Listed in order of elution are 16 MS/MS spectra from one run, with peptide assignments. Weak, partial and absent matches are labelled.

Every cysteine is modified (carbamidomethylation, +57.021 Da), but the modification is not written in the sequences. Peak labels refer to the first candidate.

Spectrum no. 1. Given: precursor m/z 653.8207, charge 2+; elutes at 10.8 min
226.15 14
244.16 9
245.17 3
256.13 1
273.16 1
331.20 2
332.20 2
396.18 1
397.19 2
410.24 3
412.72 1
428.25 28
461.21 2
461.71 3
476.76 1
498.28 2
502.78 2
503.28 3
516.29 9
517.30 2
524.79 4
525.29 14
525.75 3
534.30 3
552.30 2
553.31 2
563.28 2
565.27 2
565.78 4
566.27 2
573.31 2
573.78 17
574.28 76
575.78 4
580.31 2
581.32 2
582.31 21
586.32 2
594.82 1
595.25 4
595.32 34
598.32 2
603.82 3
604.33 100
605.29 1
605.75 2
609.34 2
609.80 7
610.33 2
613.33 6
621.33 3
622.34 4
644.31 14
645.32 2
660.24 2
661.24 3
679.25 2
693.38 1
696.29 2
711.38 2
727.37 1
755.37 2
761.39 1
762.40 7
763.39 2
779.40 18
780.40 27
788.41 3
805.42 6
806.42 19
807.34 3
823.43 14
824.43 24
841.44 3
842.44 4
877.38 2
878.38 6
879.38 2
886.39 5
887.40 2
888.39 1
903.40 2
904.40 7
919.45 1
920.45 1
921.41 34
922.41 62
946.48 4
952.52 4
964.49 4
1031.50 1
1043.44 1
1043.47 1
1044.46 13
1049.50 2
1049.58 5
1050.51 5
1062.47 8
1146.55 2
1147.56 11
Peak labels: none
Interpretation: no reliable match
Observed mass: 1305.627 Da

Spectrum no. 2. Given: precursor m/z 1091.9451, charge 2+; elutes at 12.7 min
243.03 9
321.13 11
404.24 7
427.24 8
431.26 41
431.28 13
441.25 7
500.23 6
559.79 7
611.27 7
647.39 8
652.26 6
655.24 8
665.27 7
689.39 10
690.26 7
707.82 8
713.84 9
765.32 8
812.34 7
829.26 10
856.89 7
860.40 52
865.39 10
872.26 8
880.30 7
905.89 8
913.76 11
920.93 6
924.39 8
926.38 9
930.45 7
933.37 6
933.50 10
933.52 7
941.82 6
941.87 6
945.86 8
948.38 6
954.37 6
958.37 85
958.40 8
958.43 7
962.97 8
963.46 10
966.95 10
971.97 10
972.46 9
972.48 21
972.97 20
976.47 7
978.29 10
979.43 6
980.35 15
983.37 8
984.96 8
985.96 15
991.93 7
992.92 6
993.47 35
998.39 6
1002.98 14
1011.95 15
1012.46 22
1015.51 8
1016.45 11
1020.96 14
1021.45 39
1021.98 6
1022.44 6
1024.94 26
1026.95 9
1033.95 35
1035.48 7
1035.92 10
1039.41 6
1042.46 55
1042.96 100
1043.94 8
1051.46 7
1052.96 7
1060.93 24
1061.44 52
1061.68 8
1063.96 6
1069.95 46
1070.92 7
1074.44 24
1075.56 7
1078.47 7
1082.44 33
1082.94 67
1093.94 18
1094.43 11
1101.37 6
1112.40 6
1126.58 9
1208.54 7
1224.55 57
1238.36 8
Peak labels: none
Interpretation: no confident match
Observed mass: 2181.876 Da

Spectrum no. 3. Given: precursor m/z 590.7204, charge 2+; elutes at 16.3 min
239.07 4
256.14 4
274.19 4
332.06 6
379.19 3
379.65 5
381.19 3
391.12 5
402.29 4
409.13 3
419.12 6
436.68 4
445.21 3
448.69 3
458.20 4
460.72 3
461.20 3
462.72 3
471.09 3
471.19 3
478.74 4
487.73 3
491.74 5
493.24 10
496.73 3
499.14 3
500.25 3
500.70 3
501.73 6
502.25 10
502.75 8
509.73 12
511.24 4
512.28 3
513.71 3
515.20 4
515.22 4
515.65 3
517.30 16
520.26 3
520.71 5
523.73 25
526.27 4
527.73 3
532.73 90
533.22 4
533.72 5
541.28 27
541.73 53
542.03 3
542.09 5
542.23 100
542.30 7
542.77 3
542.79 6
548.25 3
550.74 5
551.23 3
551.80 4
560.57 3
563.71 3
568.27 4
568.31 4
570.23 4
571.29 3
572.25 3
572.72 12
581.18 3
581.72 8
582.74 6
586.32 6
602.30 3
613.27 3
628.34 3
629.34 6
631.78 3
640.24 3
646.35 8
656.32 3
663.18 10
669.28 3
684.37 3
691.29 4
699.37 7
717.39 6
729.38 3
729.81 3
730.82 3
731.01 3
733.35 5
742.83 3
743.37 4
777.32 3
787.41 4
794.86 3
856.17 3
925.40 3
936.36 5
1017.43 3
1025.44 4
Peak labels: none
Interpretation: none found
Observed mass: 1179.426 Da

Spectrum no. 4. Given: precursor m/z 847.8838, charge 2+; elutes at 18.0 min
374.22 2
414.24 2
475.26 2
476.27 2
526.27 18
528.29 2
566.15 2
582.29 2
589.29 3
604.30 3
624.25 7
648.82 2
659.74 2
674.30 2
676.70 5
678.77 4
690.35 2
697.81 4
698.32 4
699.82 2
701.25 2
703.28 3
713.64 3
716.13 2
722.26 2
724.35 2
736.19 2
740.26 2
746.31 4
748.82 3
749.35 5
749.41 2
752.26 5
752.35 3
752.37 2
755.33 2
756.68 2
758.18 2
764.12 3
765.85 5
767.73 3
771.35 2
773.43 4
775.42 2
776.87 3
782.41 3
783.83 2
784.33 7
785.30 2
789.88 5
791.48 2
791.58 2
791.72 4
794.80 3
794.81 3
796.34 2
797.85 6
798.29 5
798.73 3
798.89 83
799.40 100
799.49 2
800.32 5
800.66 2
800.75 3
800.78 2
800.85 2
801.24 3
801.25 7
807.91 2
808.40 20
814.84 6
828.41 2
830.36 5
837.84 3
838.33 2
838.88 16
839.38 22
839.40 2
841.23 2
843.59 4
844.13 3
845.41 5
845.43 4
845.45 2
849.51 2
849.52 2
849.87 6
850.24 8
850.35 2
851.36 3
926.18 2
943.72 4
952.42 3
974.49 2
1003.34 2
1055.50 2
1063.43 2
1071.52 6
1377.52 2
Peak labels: none
Interpretation: no reliable match
Observed mass: 1693.753 Da

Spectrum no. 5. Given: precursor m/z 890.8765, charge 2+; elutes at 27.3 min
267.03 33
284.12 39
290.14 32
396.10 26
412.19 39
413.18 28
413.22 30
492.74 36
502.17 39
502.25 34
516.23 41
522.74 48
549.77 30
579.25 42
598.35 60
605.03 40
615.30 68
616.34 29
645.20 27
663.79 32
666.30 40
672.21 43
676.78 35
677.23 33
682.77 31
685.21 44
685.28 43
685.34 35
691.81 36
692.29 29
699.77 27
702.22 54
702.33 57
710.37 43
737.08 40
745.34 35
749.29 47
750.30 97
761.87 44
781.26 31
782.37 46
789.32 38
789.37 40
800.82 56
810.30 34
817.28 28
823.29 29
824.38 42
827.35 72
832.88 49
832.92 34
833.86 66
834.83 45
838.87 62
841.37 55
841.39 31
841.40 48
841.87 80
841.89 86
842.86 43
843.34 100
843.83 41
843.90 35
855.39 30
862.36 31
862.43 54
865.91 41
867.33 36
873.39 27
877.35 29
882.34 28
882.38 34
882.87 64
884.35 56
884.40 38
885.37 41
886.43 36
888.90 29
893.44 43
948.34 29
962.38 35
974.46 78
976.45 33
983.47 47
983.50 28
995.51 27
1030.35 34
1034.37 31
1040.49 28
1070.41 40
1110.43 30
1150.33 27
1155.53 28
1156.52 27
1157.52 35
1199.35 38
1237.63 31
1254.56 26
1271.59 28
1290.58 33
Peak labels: none
Interpretation: no reliable match
Observed mass: 1779.738 Da

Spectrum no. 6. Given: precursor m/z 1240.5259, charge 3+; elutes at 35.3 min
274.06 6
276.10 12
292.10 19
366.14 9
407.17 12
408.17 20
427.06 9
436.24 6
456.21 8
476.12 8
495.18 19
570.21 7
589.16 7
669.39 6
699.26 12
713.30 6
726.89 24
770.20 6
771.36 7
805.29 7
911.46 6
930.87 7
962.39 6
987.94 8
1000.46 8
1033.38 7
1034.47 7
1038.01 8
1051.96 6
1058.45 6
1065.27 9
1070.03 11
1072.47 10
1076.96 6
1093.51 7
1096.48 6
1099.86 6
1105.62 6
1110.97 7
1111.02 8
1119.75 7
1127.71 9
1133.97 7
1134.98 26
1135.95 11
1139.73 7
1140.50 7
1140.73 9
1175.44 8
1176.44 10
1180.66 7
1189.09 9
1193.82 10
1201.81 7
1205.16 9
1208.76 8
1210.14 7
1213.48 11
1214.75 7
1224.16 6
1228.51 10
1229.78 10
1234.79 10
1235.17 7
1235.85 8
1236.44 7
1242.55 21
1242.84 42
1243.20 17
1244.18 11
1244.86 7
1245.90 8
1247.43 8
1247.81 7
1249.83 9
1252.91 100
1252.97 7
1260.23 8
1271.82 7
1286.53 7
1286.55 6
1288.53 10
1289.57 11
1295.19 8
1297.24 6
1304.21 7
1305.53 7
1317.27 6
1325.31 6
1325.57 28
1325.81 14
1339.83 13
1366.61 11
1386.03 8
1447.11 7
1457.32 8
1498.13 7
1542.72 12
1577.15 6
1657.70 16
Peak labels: none
Interpretation: no peptide assigned
Observed mass: 3718.556 Da

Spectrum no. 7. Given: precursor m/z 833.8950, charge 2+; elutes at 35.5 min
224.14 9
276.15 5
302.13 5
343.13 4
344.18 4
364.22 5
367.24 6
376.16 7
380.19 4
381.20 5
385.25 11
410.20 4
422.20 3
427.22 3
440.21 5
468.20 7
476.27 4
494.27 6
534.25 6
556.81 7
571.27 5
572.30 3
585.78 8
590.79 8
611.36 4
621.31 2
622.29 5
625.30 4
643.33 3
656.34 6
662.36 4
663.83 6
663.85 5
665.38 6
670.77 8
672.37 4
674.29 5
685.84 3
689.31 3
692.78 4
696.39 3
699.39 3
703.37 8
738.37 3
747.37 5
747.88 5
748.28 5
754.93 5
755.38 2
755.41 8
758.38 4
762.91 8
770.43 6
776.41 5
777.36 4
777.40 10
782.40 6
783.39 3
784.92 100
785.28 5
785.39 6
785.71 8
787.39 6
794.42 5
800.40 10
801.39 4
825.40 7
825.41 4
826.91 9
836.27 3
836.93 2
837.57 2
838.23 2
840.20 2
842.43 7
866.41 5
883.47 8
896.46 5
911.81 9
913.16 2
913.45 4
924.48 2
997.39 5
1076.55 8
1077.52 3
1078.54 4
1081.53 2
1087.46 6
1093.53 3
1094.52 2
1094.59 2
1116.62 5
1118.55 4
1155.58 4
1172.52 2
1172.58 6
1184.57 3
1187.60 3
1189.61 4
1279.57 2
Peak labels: 276.15 (y2) | 343.13 (internal NNN) | 380.19 (b3) | 572.30 (y5-98) | 590.79 (b10-98^2) | 656.34 (b5) | 663.85 (y11-98^2) | 777.36 (y12^2) | 784.92 (precursor-98^2) | 800.40 (y7-98) | 883.47 (b7) | 1076.55 (y9-98) | 1093.53 (b9-18) | 1094.52 (b9-17) | 1189.61 (y10-98)
Interpretation: LEHLYLNNNS[Phospho]IEK
Conf.: 90%
Mass error: -0.5 ppm | Observed mass: 1665.775 Da | Residues the ladder does not order: E2-H3, L4-Y5, L6-N7, N8-I11, E12-K13

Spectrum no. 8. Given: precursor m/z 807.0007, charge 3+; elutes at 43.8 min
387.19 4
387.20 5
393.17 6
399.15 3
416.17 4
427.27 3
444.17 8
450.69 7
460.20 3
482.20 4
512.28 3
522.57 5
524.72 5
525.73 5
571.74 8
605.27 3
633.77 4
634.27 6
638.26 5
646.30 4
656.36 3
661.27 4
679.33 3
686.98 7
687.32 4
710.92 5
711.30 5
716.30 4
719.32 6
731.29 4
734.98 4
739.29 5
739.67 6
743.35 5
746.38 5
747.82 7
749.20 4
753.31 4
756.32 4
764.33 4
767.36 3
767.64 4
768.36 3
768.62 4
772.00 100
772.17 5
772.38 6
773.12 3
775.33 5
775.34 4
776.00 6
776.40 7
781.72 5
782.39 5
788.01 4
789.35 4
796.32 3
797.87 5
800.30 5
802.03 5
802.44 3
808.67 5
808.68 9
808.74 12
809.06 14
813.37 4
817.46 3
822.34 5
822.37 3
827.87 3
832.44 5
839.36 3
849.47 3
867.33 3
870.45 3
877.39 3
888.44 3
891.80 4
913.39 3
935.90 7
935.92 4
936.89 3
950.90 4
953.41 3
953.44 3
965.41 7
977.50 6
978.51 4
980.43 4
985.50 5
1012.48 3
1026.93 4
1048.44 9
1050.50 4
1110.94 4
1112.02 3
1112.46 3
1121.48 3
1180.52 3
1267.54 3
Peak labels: 416.17 (y8-18^2) | 605.27 (y11^2) | 719.32 (b7) | 788.01 (y21^3) | 877.39 (y16-18^2) | 936.89 (b17^2) | 953.41 (b9) | 965.41 (b18^2) | 1267.54 (b12)
Interpretation: GYPCGIAFSPCGRFAACGAEDR
Conf.: 25%
Not ruled out: something else (prob. 75%)
Observed mass: 2417.980 Da

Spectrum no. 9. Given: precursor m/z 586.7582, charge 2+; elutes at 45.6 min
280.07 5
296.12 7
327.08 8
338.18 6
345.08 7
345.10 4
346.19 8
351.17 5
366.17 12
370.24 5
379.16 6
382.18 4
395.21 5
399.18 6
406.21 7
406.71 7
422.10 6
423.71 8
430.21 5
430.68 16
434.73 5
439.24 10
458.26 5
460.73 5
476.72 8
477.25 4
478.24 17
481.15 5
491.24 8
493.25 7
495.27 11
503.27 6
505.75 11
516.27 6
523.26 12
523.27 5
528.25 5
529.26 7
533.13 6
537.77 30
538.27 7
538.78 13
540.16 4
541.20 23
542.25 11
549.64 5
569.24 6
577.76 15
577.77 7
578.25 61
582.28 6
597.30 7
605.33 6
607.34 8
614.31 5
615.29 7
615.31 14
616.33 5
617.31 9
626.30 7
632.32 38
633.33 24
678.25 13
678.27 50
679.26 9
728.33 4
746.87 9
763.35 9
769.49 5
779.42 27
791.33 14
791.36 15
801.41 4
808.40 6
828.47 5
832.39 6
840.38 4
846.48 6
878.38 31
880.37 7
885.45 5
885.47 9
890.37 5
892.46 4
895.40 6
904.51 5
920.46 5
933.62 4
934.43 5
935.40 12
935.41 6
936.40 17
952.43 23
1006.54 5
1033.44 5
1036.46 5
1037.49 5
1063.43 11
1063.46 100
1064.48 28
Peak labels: none
Interpretation: no confident match
Observed mass: 1171.502 Da

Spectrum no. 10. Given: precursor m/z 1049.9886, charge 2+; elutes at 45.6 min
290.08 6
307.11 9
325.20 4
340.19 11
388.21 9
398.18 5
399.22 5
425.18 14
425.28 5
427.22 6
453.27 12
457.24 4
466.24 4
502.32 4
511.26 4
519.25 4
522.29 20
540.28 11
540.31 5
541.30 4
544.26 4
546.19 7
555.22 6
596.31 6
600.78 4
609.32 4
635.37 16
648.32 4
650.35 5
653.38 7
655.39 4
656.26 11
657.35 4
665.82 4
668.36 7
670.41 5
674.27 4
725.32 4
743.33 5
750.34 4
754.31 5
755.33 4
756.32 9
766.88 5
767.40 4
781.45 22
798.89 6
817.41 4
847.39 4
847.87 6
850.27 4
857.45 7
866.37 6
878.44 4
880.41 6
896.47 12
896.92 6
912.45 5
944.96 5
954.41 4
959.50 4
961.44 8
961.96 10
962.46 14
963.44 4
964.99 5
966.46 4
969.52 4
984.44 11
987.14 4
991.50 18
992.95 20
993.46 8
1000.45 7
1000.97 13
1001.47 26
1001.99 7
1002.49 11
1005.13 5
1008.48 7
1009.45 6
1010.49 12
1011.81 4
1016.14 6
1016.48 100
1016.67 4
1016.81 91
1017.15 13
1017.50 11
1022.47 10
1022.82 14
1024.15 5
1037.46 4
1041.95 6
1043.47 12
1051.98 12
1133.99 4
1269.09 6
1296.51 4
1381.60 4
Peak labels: none
Interpretation: no peptide assigned
Observed mass: 2097.963 Da

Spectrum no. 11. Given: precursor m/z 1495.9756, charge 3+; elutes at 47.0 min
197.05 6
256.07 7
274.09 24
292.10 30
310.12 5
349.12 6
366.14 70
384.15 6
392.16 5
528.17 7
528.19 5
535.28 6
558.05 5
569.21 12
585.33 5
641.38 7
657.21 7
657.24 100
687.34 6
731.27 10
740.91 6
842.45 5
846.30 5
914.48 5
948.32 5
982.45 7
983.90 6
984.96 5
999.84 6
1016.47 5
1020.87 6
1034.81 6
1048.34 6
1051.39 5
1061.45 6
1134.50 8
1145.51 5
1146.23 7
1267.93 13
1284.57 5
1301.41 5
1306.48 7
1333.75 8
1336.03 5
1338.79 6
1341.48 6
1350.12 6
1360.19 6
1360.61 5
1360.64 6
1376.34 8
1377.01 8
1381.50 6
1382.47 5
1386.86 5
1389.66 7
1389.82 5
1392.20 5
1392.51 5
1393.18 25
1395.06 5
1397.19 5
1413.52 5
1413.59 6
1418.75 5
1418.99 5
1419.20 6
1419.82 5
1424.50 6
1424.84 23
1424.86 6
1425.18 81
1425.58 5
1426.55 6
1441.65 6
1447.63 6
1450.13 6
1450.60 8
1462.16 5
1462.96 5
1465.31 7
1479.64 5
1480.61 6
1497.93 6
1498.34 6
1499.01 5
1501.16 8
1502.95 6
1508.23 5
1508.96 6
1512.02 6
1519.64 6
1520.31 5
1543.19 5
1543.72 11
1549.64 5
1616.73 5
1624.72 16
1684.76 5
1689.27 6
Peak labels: none
Interpretation: no reliable match
Observed mass: 4484.905 Da

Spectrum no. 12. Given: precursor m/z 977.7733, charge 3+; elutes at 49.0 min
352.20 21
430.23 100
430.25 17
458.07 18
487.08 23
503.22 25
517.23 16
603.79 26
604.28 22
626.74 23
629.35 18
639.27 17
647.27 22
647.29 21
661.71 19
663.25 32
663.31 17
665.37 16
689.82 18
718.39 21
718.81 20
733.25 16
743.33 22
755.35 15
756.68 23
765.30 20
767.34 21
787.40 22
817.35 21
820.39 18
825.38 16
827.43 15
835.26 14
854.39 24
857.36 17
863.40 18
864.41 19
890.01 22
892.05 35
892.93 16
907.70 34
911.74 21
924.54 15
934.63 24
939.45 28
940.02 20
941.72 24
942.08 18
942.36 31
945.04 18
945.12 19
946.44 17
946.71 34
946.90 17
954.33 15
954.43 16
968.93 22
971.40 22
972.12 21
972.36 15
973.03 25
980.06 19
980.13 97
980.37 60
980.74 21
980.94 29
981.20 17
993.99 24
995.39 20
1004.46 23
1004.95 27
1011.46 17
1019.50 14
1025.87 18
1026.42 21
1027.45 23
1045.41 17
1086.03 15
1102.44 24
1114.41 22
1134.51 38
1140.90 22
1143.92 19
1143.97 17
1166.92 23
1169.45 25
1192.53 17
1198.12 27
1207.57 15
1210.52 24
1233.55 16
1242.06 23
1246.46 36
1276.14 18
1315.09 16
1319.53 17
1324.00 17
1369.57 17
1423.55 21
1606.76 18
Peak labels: none
Interpretation: no peptide assigned
Observed mass: 2930.298 Da

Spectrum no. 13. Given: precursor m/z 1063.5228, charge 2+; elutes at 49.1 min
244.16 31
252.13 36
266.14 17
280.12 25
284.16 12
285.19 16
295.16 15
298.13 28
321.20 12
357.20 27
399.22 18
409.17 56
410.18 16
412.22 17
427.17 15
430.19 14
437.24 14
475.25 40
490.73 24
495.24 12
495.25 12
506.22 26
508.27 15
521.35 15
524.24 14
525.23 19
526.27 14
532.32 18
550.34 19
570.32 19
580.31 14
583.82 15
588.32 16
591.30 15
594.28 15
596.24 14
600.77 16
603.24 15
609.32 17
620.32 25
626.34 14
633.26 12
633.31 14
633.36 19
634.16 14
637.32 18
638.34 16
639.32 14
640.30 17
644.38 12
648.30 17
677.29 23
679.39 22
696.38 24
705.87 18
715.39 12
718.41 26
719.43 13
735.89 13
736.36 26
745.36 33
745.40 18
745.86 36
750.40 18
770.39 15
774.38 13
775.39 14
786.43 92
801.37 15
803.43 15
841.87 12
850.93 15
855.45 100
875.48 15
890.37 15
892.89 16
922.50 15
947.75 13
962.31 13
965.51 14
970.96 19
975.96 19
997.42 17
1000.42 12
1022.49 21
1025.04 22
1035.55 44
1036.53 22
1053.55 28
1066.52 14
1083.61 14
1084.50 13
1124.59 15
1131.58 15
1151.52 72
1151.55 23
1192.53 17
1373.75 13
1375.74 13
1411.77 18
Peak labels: 591.30 (y10-18^2) | 801.37 (y7-17) | 1053.55 (y9-18) | 1151.55 (b11)
Interpretation: FDGPPGQQVQPRFDGVPQR at M+1
Conf.: 25%
Not ruled out: ELEPLGESPHTLSMPTYPK (prob. 15%); something else (prob. 60%)
The evidence is split between these peptides.
Observed mass: 2125.031 Da (M+1 peak)

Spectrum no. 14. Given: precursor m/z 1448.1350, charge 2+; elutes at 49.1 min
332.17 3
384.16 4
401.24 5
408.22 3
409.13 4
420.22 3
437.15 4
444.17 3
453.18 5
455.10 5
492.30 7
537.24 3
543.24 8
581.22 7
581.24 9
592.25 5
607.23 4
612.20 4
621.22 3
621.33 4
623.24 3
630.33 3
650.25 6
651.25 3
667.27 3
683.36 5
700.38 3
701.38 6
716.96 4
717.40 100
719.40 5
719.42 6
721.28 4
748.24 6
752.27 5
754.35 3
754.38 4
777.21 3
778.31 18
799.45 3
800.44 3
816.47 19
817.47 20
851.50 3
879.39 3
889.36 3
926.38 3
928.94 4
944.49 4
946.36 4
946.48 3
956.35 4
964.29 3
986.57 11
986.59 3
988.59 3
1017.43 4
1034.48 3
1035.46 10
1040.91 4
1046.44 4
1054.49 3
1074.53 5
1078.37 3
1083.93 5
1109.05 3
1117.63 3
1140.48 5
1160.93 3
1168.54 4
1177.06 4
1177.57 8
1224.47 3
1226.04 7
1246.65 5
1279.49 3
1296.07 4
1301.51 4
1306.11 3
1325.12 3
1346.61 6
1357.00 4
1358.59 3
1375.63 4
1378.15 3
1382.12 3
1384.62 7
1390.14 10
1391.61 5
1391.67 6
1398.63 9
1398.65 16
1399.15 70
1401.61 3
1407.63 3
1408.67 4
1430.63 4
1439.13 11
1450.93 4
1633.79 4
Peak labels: none
Interpretation: no confident match
Observed mass: 2894.255 Da

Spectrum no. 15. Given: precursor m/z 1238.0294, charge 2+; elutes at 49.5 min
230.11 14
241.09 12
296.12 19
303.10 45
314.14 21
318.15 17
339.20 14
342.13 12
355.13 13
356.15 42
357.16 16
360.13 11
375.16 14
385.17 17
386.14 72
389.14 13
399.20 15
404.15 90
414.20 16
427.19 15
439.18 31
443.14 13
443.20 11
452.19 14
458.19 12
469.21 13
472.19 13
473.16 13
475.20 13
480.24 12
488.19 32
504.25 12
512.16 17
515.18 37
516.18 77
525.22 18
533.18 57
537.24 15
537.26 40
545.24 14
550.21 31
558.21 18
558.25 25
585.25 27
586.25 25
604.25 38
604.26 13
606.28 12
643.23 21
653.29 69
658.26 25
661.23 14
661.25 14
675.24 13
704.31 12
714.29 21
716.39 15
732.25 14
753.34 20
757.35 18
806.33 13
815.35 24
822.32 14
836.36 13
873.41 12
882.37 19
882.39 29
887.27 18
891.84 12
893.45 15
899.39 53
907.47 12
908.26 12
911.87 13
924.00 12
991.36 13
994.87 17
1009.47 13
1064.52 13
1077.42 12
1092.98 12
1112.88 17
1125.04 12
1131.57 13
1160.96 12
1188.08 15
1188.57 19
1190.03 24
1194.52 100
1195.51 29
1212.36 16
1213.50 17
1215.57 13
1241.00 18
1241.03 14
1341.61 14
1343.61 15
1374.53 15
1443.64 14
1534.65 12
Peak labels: none
Interpretation: no reliable match
Observed mass: 2474.044 Da

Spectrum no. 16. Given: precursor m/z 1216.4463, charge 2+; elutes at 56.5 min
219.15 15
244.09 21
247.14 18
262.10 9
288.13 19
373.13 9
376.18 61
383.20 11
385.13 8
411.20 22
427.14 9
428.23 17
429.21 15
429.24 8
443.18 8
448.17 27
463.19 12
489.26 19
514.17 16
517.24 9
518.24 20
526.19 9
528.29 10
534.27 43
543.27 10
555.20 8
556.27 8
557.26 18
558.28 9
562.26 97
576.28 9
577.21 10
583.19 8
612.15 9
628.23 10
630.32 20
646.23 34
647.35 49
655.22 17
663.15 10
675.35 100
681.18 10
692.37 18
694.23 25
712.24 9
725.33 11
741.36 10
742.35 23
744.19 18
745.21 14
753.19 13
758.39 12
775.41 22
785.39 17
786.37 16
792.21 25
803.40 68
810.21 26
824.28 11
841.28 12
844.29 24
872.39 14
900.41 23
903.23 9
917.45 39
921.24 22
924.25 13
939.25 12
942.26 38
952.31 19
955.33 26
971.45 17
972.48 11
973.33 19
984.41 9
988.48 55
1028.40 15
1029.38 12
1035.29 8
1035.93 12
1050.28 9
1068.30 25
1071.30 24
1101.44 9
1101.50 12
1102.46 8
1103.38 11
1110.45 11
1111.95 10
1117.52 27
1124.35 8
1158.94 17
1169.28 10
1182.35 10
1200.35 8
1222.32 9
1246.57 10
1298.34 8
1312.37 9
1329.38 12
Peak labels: none
Interpretation: no reliable match
Observed mass: 2430.878 Da

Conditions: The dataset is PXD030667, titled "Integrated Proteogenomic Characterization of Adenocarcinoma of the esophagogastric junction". Sample organism: Homo sapiens. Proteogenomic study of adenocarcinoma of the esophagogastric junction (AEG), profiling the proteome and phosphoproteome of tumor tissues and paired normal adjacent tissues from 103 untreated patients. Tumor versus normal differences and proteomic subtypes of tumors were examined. Protein digestion was performed with trypsin. Acquisition instrument: autoflex.